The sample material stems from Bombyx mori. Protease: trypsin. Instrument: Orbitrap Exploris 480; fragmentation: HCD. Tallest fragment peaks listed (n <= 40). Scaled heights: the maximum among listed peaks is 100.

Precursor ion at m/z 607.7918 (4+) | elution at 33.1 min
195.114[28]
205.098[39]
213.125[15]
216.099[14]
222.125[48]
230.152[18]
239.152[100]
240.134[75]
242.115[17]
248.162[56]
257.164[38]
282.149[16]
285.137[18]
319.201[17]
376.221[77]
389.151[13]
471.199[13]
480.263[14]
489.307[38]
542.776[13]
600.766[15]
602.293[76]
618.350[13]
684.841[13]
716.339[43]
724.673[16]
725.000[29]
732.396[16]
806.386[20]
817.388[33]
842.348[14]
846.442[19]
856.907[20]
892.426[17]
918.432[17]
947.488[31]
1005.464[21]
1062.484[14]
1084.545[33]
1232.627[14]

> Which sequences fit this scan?
1. KQPGSM(ox)ATNEHFHTNNEIGATK - confident

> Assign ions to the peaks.
216.099,TN internal
230.152,y(2)-H2O
239.152,b(2)-H2O
240.134,b(2)-NH3
242.115,PGS internal
248.162,y(2)
257.164,b(2)
285.137,HF internal
319.201,y(3)
376.221,y(4)
389.151,PGSM(ox) internal
480.263,b(5)-H2O
489.307,y(5)
542.776,y(10)²⁺
618.350,y(6)
684.841,y(12)²⁺
716.339,b(7)
724.673,y(20)³⁺
732.396,y(7)
806.386,y(14)²⁺
817.388,b(8)
846.442,y(8)
856.907,y(15)²⁺
892.426,y(16)²⁺
947.488,y(9)
1084.545,y(10)

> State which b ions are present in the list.
b2, b7 and b8.

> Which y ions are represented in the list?
y2, y3, y4, y5, y6, y7, y8, y9, y10, y12, y14, y15, y16 and y20.